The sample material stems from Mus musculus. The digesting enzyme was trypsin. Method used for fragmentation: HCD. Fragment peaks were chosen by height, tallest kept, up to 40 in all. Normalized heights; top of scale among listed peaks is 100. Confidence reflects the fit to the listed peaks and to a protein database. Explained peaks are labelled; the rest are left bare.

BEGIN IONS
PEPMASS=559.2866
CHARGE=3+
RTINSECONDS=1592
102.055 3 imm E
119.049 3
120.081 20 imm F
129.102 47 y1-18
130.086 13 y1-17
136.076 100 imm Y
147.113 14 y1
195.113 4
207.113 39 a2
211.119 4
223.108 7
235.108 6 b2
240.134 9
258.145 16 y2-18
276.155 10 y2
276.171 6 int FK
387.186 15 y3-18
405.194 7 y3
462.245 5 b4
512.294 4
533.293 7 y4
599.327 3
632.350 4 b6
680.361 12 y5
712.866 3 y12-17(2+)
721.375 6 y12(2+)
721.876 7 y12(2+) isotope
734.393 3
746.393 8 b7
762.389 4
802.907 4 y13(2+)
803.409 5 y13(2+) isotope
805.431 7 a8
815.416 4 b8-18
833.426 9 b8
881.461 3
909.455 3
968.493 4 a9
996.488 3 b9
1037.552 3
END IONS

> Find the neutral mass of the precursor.
Neutral mass = 3 × (m/z − 1.00728) = 1674.838 Da.

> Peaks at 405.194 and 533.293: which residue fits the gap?
They sit 128.099 apart, and that matches lysine (K) (residue mass 128.095).

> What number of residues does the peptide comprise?
It has 14 residues.

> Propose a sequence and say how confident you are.
AYARIGNSYFKEEK
Estimated confidence: 99%

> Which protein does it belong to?
Stress-induced-phosphoprotein 1 (Stip1, Q60864), residues 302 to 315.

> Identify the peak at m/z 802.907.
m/z 802.907, ion y13(2+), the last 13 residues (YARIGNSYFKEEK), charge 2+.

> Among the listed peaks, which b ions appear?
b2, b4, b6, b7, b8 and b9.

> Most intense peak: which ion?
Ion imm Y is the peak at m/z 136.076: the immonium ion of tyrosine.